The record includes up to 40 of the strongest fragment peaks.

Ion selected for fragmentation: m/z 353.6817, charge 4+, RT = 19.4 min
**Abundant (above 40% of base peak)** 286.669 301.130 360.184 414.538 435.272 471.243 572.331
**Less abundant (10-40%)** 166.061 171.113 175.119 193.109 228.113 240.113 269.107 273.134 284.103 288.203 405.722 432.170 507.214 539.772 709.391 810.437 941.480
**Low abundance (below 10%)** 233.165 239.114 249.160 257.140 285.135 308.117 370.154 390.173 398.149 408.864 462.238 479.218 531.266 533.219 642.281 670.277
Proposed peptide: GLYHMTHHFIR (prob. 99%)
Mods: none; Calculated mass: 1410.6979 Da; Bonds covered: 9 of 10; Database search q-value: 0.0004
Ion assignments:
m/z 175.12: y1
m/z 288.20: y2
m/z 435.27: y3
m/z 572.33: y4
m/z 286.67: y4^2+
m/z 709.39: y5
m/z 810.44: y6
m/z 405.72: y6^2+
m/z 941.48: y7
m/z 539.77: y8^2+
m/z 360.18: y8^3+
m/z 414.54: y9^3+
m/z 171.11: b2
m/z 462.24: y7-18^2+
m/z 471.24: precursor^3+
m/z 239.11: internal-TH
m/z 257.14: internal-HF-28
m/z 269.11: internal-HM
m/z 273.13: internal-YH-28
m/z 285.14: internal-HF
m/z 301.13: internal-YH
m/z 370.15: internal-HMT
m/z 432.17: internal-YHM
m/z 507.21: internal-HMTH
m/z 533.22: internal-YHMT

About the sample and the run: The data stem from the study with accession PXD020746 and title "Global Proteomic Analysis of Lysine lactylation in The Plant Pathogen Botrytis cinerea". Mycelia grown in YEPD, lysed in urea buffer, TCA/acetone precipitated, trypsin digested, high-pH reverse-phase fractionated, anti-lactyllysine immunoaffinity enriched; nanoLC C18 reversed-phase, Q Exactive Orbitrap data-dependent MS/MS. Sample details: organism: Botrytis cinerea; strain: B05.10; material: mycelium; genotype: wild type; medium: YEPD; extract: anti-lactyllysine enriched tryptic peptides. Cleavage enzyme: trypsin. Run on Q Exactive HF, fragmented with HCD.